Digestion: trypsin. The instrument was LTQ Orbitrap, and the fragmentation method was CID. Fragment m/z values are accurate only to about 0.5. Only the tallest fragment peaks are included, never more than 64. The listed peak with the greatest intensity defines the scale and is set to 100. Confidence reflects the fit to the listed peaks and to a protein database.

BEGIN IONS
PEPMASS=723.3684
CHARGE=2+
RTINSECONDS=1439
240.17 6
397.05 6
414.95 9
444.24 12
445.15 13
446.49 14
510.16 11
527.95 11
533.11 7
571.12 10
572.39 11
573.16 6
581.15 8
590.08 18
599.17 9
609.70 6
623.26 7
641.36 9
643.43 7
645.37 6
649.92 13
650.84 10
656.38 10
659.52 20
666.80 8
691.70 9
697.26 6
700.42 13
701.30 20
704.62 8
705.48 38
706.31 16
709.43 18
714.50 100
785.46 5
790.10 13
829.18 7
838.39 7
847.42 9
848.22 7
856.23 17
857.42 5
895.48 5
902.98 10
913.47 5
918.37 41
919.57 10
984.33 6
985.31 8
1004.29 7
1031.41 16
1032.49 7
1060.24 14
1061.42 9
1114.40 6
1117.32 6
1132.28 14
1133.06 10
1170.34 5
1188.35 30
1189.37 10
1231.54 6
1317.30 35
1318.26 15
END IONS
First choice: VVDKDNNVTQGEK (0.80)
Observed mass: 1444.722 Da
Fragment assignments: {"y4-17": 444.24, "y8(2+)": 445.15, "precursor-18(2+)": 714.50, "b7": 785.46, "b9": 985.31, "y9": 1004.29, "y10-18": 1114.40}